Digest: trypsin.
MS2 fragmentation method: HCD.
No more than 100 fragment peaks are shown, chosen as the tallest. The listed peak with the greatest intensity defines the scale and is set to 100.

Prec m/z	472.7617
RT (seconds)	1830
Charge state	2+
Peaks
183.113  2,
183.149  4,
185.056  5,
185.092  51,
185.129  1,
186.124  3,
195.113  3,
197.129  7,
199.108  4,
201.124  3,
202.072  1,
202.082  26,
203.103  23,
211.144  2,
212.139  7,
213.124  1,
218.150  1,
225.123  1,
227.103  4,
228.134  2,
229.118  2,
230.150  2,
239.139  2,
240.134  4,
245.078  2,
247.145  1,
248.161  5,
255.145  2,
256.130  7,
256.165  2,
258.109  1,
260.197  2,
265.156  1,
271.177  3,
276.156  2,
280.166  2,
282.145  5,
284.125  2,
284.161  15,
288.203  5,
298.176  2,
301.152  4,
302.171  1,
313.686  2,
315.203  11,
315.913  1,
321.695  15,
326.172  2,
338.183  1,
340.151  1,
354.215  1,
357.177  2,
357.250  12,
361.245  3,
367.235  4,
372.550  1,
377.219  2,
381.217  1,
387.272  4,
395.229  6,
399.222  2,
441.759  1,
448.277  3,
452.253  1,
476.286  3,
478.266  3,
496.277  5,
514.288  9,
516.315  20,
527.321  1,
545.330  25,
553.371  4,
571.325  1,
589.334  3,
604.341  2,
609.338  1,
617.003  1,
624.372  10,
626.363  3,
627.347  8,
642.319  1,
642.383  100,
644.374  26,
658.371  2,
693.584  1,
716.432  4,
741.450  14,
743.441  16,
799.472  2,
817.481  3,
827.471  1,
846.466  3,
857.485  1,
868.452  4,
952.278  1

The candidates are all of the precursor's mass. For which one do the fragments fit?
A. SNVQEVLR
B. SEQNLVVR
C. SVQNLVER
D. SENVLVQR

Final answer: A, SNVQEVLR. Matched ions (b and y): 8 for A, 1 for B, 2 for C and 1 for D.

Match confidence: secure
Ion assignments:
288.203  y2
387.272  y3
516.315  y4
644.374  y5
743.441  y6
857.485  y7
202.082  b2
301.152  b3
271.177  y2-NH3
626.363  y5-H2O
627.347  y5-NH3
313.686  y5-H2O²⁺
185.056  b2-NH3
284.125  b3-NH3
357.177  internal-VQE
Likely also present: TTVPPSLTK/2 at m/z 472.28, with b2 203.103, y2 248.161, b3 302.171, y3 361.245, b4 399.222, y4 448.277, b5 496.277, y5 545.330, y6 642.383, y7 741.450